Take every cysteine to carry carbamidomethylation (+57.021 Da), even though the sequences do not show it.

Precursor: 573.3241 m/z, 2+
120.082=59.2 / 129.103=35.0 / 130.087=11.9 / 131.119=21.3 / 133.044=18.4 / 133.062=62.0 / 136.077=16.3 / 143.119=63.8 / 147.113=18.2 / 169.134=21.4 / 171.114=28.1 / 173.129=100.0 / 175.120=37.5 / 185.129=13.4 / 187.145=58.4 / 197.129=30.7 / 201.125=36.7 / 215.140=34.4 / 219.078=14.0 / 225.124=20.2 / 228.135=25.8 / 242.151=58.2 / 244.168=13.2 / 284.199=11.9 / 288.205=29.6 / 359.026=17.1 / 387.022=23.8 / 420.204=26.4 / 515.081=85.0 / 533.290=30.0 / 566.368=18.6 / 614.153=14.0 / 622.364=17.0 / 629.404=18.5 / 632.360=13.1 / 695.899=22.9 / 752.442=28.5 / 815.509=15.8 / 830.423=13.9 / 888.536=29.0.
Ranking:
1. GLCSVLLDLR | firm, 99%
Mods: only the fixed ones
Molecular formula: C49H88N14O15S
Precursor mass error: +5.4 ppm
Share of listed intensity explained: 17%
Bonds covered: 5 of 9
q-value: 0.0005
Neutral mass: 1144.634 Da
Order not shown by the fragments: G1-L2, S4-V5, L6-D8
Assigned peaks:
| m/z | ion |
|---|---|
| 175.120 | y1 +R |
| 288.205 | y2 +L |
| 629.404 | y5 +LLD |
| 815.509 | y7 +SV |
| 171.114 | b2 +GL |
| 143.119 | a2 |
| 133.044 | immonium C(cam) |

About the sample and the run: Source organism: Arabidopsis thaliana. Sample details: strain: Col-0; genotype: wild type; material: seedlings (cotyledons); treatment: lincomycin; time: 6 days after sowing; extract: soluble protein fraction. The enzyme used for digestion was trypsin. The measurements were made on Q Exactive.